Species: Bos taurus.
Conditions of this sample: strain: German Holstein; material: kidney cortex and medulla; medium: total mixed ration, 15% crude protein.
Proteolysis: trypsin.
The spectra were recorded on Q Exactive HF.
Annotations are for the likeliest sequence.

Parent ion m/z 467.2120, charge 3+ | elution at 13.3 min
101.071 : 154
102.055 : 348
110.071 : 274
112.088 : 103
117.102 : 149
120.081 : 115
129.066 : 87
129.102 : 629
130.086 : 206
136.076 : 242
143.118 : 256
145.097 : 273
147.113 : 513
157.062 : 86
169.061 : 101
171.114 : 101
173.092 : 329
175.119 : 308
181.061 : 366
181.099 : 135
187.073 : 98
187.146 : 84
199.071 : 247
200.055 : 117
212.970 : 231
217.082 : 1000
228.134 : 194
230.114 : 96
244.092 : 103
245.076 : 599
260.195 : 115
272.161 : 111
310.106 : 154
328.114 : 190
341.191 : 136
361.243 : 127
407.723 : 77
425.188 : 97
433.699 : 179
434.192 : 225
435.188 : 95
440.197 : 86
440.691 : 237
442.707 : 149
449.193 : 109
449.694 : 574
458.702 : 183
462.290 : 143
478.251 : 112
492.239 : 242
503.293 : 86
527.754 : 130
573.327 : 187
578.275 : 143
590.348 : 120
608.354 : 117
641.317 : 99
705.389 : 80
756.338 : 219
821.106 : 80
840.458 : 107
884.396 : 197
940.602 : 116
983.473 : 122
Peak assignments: {"y1 +K": 147.113, "y3 +GH": 341.191, "y4 +H": 478.251, "y5 +Y": 641.317, "y6 +D": 756.338, "y7 +Q": 884.396, "y7^2": 442.707, "y8 +V": 983.473, "y8^2": 492.239, "y9^2 +A": 527.754, "y10^2 +T": 578.275, "b2 +DE": 245.076, "y1-18": 129.102, "y1-17": 130.086, "y7-18^2": 433.699, "y7-17^2": 434.192, "b3-18": 328.114, "a2": 217.082, "int TAV": 272.161, "imm Q": 101.071, "imm E": 102.055, "imm H": 110.071, "imm Y": 136.076}
ID: DETAVQDYHGHK
How sure: 99%
Formula: C59H86N18O22 | Monoisotopic mass: 1398.6164 Da | Precursor error: -1.6 ppm | Intensity explained: 49% | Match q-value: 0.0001 | Organism: Bos taurus | Stretches of unproven order: D1-E2, G10-H11